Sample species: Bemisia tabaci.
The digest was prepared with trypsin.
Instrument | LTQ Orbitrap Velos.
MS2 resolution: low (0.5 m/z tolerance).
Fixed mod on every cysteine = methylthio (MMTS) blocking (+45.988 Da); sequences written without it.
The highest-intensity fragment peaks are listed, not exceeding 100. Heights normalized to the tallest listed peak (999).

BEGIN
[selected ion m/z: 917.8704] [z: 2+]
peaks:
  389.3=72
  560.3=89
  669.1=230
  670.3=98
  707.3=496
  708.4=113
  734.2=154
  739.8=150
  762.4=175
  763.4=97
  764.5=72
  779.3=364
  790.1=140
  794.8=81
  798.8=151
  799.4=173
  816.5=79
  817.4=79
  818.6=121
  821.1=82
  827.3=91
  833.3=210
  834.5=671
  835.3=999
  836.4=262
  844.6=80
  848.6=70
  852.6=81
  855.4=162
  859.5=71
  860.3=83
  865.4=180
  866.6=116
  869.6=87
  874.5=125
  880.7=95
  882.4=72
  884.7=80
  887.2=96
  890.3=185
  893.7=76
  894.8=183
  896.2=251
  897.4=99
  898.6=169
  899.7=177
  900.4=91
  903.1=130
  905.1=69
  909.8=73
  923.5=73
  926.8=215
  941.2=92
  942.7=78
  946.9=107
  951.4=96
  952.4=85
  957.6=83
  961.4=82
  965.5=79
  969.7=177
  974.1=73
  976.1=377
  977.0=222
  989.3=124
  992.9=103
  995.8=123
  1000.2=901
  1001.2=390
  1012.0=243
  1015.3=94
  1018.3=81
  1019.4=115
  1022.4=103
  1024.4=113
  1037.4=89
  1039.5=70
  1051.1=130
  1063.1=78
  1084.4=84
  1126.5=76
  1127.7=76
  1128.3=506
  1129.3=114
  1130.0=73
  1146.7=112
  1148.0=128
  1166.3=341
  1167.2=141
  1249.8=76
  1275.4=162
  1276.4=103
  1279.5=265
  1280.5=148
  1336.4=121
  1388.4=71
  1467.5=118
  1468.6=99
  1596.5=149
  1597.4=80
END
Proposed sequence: CPEALFQPSFLGMEAC, probability 0.99
Formula: C79H119N17O23S5; Monoisotopic mass: 1833.7268 Da; Explained intensity: 38%; Bond coverage: 11 of 15; From protein: Beta-actin (BEMITA_LOCUS268, A0A7S5HG35); Location: 258-273; Cleavage: one end was not made by the enzyme
Ion assignments: 669.1 = y6 | 707.3 = b6 | 708.4 = b6 isotope | 835.3 = b7 | 836.4 = b7 isotope | 903.1 = y8 | 1000.2 = y9 | 1001.2 = y9 isotope | 1019.4 = b9 | 1128.3 = y10 | 1129.3 = y10 isotope | 1166.3 = b10 | 1167.2 = b10 isotope | 1275.4 = y11 | 1276.4 = y11 isotope | 1279.5 = b11 | 1280.5 = b11 isotope | 1336.4 = b12 | 1388.4 = y12 | 1467.5 = b13 | 1468.6 = b13 isotope | 1596.5 = b14 | 1597.4 = b14 isotope